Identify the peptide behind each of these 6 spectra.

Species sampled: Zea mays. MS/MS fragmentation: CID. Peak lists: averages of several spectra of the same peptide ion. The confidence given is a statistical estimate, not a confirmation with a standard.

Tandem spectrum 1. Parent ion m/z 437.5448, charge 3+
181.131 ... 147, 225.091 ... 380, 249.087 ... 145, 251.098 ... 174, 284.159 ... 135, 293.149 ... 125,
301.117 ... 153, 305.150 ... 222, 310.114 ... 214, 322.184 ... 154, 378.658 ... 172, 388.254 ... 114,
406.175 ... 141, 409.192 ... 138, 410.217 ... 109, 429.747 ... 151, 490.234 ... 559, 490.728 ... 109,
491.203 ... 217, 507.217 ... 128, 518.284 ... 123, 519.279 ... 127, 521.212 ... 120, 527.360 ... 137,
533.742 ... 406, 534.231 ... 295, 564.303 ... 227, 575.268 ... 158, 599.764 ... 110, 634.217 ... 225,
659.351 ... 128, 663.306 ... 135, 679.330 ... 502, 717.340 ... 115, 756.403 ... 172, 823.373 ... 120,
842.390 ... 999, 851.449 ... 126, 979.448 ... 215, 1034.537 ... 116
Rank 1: IMSHYDEIFR
ID confidence: 0.99
Not ruled out: none in contention
Theoretical neutral mass: 1309.6125 Da
Peaks accounted for: 322.184 -> y(2)+; 564.303 -> y(4)+; 679.330 -> y(5)+; 842.390 -> y(6)+; 979.448 -> y(7)+; 533.742 -> y(8)++; 521.212 -> int(YDEI)

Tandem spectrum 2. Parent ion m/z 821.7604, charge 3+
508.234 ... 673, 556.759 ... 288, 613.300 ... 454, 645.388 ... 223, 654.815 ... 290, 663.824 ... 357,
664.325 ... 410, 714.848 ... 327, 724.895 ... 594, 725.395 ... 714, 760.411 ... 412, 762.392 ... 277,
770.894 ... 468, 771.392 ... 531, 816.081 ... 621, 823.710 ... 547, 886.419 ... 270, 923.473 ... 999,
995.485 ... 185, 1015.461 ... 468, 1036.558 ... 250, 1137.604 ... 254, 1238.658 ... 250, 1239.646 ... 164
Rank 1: KPWAHEHEPLTTLYDAVQSIK
ID confidence: 0.90
Not ruled out: none in contention
Theoretical neutral mass: 2462.2594 Da
Peaks accounted for: 645.388 -> y(6)+; 760.411 -> y(7)+; 923.473 -> y(8)+; 1036.558 -> y(9)+; 1137.604 -> y(10)+; 1238.658 -> y(11)+; 724.895 -> y(13)++; 886.419 -> b(7)+; 1015.461 -> b(8)+; 508.234 -> b(8)++; 556.759 -> b(9)++; 613.300 -> b(10)++; 663.824 -> b(11)++; 770.894 -> b(13)++; 654.815 -> b(11)-H2O++; 816.081 -> precursor-NH3+++; 664.325 -> b(11)++ isotope; 725.395 -> y(13)++ isotope; 771.392 -> b(13)++ isotope; 1239.646 -> y(11)+ isotope

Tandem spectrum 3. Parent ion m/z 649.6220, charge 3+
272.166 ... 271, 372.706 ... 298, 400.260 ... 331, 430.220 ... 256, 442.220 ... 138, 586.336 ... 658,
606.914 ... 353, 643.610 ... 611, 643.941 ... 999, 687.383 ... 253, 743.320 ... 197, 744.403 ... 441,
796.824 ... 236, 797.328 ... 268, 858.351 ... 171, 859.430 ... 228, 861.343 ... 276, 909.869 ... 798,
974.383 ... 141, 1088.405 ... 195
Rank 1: KPESWDDDDDGTWKPR
ID confidence: 0.99
Not ruled out: none in contention
Theoretical neutral mass: 1945.8442 Da
Peaks accounted for: 272.166 -> y(2)+; 400.260 -> y(3)+; 586.336 -> y(4)+; 687.383 -> y(5)+; 744.403 -> y(6)+; 372.706 -> y(6)++; 859.430 -> y(7)+; 430.220 -> y(7)++; 796.824 -> y(13)++; 861.343 -> y(14)++; 909.869 -> y(15)++; 606.914 -> y(15)+++; 442.220 -> b(4)+; 743.320 -> b(6)+; 858.351 -> b(7)+; 1088.405 -> b(9)+; 643.610 -> precursor-H2O+++; 643.941 -> precursor-NH3+++; 797.328 -> y(13)++ isotope

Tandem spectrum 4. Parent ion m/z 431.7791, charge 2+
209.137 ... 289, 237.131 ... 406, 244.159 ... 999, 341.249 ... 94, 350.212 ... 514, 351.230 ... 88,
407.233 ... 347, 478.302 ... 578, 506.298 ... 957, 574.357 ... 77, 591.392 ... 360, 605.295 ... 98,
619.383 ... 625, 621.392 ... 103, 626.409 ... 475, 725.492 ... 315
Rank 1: HVIGVIPK
ID confidence: 0.99
Not ruled out: none in contention
Theoretical neutral mass: 861.5436 Da
Peaks accounted for: 244.159 -> y(2)+; 626.409 -> y(6)+; 725.492 -> y(7)+; 237.131 -> b(2)+; 350.212 -> b(3)+; 407.233 -> b(4)+; 506.298 -> b(5)+; 619.383 -> b(6)+; 209.137 -> a(2)+; 478.302 -> a(5)+; 591.392 -> a(6)+

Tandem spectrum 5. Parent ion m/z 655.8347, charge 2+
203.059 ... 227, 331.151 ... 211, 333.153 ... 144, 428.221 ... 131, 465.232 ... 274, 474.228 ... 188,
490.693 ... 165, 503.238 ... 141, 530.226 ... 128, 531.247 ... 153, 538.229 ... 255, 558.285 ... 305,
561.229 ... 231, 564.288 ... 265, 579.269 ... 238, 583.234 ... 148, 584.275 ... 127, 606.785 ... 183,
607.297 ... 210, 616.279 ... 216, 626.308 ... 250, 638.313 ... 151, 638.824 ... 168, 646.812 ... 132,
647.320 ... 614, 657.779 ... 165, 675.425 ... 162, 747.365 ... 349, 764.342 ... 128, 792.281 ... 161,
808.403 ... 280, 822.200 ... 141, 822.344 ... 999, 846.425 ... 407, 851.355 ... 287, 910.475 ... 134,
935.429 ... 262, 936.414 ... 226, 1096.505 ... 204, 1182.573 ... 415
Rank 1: KSDATMIVSGSSK
ID confidence: 0.90
Not ruled out: none in contention
Theoretical neutral mass: 1309.6548 Da
Peaks accounted for: 465.232 -> y(5)+; 564.288 -> y(6)+; 808.403 -> y(8)+; 1182.573 -> y(12)+; 331.151 -> b(3)+; 503.238 -> b(5)+; 747.365 -> b(7)+; 846.425 -> b(8)+; 616.279 -> b(6)-H2O+; 646.812 -> precursor-H2O++; 647.320 -> precursor-NH3++

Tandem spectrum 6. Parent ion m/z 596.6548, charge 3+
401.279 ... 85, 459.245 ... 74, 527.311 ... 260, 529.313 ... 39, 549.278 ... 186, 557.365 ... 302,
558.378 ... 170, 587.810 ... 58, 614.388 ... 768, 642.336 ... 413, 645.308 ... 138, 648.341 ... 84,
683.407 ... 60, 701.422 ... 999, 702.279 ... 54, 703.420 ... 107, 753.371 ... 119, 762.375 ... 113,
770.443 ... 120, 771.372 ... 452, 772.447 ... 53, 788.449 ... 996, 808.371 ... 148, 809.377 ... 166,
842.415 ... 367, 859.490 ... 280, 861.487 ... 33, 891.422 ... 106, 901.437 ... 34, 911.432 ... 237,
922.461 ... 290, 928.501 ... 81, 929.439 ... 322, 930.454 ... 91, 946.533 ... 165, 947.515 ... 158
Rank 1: KVEAVDEASASSGGVLLR
ID confidence: 0.99
Not ruled out: none in contention
Theoretical neutral mass: 1786.9425 Da
Peaks accounted for: 401.279 -> y(3)+; 557.365 -> y(5)+; 614.388 -> y(6)+; 701.422 -> y(7)+; 788.449 -> y(8)+; 859.490 -> y(9)+; 946.533 -> y(10)+; 527.311 -> b(5)+; 642.336 -> b(6)+; 771.372 -> b(7)+; 842.415 -> b(8)+; 929.439 -> b(9)+; 683.407 -> y(7)-H2O+; 770.443 -> y(8)-H2O+; 928.501 -> y(10)-H2O+; 753.371 -> b(7)-H2O+; 911.432 -> b(9)-H2O+; 901.437 -> a(9)+; 558.378 -> y(5)+ isotope; 930.454 -> b(9)+ isotope